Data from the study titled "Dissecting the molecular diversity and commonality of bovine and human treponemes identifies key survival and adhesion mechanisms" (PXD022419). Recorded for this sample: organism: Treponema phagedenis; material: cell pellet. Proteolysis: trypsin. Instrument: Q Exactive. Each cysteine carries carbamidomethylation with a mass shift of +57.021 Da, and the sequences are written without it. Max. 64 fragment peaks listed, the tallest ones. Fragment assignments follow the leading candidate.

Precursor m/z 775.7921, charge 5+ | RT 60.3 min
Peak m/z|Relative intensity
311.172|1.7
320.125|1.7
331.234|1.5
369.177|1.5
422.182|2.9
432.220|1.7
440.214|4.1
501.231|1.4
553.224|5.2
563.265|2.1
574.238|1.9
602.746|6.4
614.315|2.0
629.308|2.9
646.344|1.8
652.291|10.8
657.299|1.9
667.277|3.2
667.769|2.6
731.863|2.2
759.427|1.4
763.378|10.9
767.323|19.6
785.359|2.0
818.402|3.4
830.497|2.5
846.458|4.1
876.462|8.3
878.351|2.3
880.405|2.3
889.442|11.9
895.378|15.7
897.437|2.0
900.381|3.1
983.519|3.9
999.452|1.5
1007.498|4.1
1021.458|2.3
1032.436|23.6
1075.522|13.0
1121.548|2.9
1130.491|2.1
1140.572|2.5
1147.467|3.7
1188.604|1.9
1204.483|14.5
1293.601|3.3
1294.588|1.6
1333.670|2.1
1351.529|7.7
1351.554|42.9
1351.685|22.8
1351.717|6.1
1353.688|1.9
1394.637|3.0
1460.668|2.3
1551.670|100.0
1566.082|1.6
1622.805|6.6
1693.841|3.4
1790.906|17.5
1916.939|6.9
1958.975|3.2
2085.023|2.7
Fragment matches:
int(APAA): 311.172
y3: 331.234
int(AAEP): 369.177
int(PAAAE): 440.214
b5: 501.231
b6: 614.315
y6-NH3: 629.308
y6: 646.344
y14-H2O^2: 731.863
y7: 759.427
b8: 818.402
y8: 846.458
b9: 889.442
y9: 983.519
b18^2: 1007.498
b10: 1075.522
b11: 1188.604
y13-H2O: 1333.670
y13: 1351.685
y16: 1622.805
y17: 1693.841
y18: 1790.906
b17: 1916.939
y20: 1958.975
b19: 2085.023
Leading candidate: AGDKEIGFAWIQVDEKEPAPAAAEPAAEHSLAEDLAK
Est. probability: 90%
Next best: none close
PTMs: none
Chemical formula: C172H264N44O58
Precursor error: +4.6 ppm
Share of listed intensity explained: 28%
Backbone bonds with an ion: 17 of 36
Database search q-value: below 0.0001
Protein: DUF1858 domain-containing protein (FUT82_08660, A0A0B7GPE6)
Measured neutral mass: 3873.924 Da
Residues the ladder does not order: A1-E5, G7-F8, Q12-E17, A22-E24, P25-E28, A32-D34, L35-K37